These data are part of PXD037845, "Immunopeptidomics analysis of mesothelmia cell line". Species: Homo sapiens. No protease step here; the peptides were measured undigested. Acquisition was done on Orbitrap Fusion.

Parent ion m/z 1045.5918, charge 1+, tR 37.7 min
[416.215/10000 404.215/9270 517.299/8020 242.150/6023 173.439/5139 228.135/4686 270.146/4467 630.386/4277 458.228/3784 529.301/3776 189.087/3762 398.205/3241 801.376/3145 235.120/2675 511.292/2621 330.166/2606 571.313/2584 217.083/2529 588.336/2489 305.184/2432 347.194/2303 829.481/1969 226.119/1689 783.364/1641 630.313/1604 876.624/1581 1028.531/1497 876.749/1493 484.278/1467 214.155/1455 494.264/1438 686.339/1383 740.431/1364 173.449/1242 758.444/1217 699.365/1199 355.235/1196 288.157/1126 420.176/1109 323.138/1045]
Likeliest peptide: STVQILGAEK - 99%
PTMs: none; Bonds covered: 6 of 9; Neutral mass: 1044.585 Da
Fragment assignments:
189.087  b_2
214.155  int. QI-CO
228.135  int. VQ
242.150  int. QI
288.157  b_3
347.194  y_3
355.235  int. QIL
404.215  y_4
416.215  b_4
511.292  b_5-H2O
517.299  y_5
529.301  b_5
630.386  y_6
740.431  y_7-H2O
758.444  y_7